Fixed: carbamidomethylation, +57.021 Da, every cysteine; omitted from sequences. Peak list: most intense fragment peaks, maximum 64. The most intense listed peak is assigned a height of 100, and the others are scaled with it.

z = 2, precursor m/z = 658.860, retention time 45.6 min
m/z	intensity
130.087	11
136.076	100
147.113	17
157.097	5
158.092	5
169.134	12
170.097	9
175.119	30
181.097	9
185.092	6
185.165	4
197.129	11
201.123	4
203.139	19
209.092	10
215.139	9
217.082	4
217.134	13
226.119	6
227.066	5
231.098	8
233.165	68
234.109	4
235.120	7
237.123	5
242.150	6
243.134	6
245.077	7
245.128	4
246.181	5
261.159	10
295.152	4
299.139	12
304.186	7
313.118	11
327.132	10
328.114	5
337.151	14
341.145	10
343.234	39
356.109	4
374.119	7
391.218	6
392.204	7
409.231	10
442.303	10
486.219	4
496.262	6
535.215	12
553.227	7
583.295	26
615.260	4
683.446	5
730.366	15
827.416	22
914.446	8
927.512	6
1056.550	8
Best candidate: FIEDELQVPVK
ID confidence: firm
Mods: none
Backbone bonds with an ion: 7 of 10
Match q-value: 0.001
Measured neutral mass: 1315.705 Da
Explained peaks: y1-NH3 at 130.087 | y1 at 147.113 | a2 at 233.165 | y2 at 246.181 | b2 at 261.159 | y3 at 343.234 | int EDE-H2O at 356.109 | int EDE at 374.119 | y4 at 442.303 | int DELQ at 486.219 | y6 at 683.446 | y8 at 927.512 | y9 at 1056.550
Probable co-eluting peptide: EPQDTYYYSPFSSPHR (3+), giving y1 at 175.119 | y3 at 409.231 | y4 at 496.262 | y5 at 583.295 | y6 at 730.366 | y7 at 827.416 | y8 at 914.446

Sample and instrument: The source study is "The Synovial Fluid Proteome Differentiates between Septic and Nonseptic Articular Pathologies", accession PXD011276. The sample is from Equus caballus. Conditions of this sample: material: synovial fluid; health: healthy; collection: post mortem, abattoir; extract: ProteoMiner low-abundance protein enrichment, on-bead tryptic digest. Digestion of the proteins employed trypsin. Tandem mass spectra were obtained on Q Exactive.